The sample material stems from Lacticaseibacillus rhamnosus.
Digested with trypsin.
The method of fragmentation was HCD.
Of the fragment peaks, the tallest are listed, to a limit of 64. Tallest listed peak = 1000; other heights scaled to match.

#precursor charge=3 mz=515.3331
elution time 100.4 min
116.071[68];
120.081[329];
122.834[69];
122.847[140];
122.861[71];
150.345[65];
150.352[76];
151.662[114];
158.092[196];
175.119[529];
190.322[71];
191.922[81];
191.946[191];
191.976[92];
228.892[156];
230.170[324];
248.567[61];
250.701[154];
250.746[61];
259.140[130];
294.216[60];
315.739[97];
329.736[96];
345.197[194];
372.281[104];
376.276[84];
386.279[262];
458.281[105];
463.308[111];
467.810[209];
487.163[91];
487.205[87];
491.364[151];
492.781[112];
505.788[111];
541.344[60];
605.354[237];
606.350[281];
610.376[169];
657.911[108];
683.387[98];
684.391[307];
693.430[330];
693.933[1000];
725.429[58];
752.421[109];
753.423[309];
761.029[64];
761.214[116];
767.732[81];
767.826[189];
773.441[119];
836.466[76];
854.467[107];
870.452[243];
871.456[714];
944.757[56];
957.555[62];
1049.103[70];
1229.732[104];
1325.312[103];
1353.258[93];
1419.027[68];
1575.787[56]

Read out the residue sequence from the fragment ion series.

Precursor m/z 515.3331 at 3+ works out to 1542.977 Da neutral mass.

The y-ion series, read from the C-terminus, with a start of 19.018 (water plus a proton):
y1 376.276: +357.258 = K(+229.16)
y2 463.308: +87.032 = S
y3 610.376: +147.068 = F
y4 773.441: +163.065 = Y
y6 957.555: +184.114 = perhaps A + L/I (order unknown)
MH+ minus the last y ion: 586.43 = K(+229.16) with the terminal +229.16

What the steps support is [TMT6plex]-K[TMT6plex]<184.114>YFSK[TMT6plex]; they leave the rest open.

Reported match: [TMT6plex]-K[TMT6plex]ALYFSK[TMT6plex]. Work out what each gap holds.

184.114 = AL (calculated 184.121)
Peptide mass: 1542.974 Da (calculated).

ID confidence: near certain, 99%
Assignments: 120.081 [immonium F], 230.170 [intact tag], 294.216 [b1^2], 329.736 [b2^2], 376.276 [y1], 386.279 [b3^2], 463.308 [y2], 467.810 [b4^2], 541.344 [b5^2], 610.376 [y3], 773.441 [y4], 957.555 [y6]